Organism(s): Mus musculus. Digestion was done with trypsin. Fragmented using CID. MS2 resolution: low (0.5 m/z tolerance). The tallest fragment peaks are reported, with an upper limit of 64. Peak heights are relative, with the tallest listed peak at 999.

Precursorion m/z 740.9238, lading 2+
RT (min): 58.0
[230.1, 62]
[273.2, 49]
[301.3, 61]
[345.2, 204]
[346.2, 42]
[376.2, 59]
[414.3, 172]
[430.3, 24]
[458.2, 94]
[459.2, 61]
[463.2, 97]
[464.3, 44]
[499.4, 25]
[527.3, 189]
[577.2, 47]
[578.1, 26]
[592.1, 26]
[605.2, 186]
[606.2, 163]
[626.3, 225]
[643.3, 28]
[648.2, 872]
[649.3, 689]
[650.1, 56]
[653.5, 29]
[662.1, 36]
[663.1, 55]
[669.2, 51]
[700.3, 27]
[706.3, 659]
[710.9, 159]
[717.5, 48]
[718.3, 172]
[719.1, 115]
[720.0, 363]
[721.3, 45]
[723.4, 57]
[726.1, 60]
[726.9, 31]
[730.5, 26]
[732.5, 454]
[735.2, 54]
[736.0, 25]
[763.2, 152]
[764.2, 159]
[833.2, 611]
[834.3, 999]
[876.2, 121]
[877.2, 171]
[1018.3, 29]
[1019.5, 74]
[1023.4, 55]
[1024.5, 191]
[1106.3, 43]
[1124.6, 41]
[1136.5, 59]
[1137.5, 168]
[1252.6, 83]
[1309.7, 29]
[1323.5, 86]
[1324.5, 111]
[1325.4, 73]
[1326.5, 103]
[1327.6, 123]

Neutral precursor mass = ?
1479.833 Da, found by subtracting 1.00728 from the m/z and multiplying the difference by 2.

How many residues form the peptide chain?
9 amino acid residues.

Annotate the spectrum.
376.2 (y1), 463.2 (y2), 648.2 (y4), 763.2 (y5), 876.2 (y6), 1023.4 (y7), 1136.5 (y8), 345.2 (b1), 458.2 (b2), 605.2 (b3), 718.3 (b4), 833.2 (b5), 1018.3 (b7), 700.3 (b4-H2O), 577.2 (a3)

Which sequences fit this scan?
[TMT6plex]-DLFIDGQSK[TMT6plex] (secure)

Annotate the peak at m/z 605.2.
m/z 605.2 is b3: the first 3 residues (DLF), charge 1+.